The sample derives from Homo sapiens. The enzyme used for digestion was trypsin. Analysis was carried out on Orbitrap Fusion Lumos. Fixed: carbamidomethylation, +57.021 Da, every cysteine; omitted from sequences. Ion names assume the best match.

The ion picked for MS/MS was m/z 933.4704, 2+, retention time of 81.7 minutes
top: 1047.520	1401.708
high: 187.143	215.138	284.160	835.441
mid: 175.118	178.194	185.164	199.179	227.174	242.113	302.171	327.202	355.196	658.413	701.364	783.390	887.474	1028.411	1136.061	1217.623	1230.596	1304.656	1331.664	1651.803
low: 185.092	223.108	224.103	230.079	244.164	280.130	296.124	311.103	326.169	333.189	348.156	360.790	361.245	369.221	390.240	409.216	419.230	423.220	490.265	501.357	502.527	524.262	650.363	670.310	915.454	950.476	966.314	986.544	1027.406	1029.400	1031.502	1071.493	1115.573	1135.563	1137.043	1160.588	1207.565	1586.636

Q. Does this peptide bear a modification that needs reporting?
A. No modifications to list.

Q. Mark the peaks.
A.
mz,ion
1047.520,y(9)
1401.708,y(13)
835.441,y(7)
187.143,a(2)
284.160,b(3)-H2O
215.138,b(2)
302.171,b(3)
242.113,PSG internal
1304.656,y(12)
355.196,PSGI internal
1217.623,y(11)
1651.803,y(15)
175.118,y(1)
701.364,y(13)^2+
185.092,PS internal
1031.502,b(10)
348.156,SYP internal
409.216,y(3)
524.262,y(9)^2+
326.169,IPD internal
650.363,y(5)
224.103,PSG-H2O internal
950.476,y(8)

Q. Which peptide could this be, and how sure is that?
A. TISYPSGIPDGQLQAYR
Reliability: confident
Lower-ranked matches: n/a

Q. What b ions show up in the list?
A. b2, b3 and b10.

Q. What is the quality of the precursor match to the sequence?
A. By calculation the m/z is 933.4732, which means an error of -3.0 ppm.